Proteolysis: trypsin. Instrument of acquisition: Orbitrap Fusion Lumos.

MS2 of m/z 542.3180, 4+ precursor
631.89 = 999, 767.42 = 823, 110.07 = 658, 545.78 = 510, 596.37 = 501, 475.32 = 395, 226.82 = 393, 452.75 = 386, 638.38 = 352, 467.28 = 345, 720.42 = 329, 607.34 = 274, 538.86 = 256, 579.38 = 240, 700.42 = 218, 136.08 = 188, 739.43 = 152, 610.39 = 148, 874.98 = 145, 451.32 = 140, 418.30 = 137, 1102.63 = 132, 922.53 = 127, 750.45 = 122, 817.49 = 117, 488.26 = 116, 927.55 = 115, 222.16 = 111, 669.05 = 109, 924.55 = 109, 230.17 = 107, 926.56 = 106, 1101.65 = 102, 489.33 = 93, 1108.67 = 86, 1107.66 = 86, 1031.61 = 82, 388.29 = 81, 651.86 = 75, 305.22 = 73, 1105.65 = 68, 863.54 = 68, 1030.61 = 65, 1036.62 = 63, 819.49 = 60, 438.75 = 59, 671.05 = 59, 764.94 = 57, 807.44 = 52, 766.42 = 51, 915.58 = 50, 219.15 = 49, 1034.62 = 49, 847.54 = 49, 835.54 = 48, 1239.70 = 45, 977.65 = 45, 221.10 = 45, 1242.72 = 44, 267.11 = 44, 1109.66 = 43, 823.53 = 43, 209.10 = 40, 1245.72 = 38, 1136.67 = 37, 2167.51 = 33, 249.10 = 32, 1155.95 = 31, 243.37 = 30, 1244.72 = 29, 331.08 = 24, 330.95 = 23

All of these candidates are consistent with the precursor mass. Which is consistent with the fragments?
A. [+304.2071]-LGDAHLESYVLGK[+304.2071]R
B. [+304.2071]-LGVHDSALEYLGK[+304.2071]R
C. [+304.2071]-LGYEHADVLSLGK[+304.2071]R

The answer is [+304.2071]-LGYEHADVLSLGK[+304.2071]R, option C. Compare the matched b and y ions: 3 for A, 3 for B and 17 for C.

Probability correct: 99%
Peak labels:
mz,ion
977.65,y_6+
489.33,y_6++
538.86,y_7++
596.37,y_8++
631.89,y_9++
700.42,y_10++
467.28,y_10+++
764.94,y_11++
874.98,y_13++
418.30,b_1+
475.32,b_2+
638.38,b_3+
767.42,b_4+
452.75,b_5++
488.26,b_6++
545.78,b_7++
651.86,b_9++
610.39,a_3+
739.43,a_4+
209.10,int HA
249.10,int EH-H2O
267.11,int EH
110.07,imm. H
136.08,imm. Y
305.22,tag ion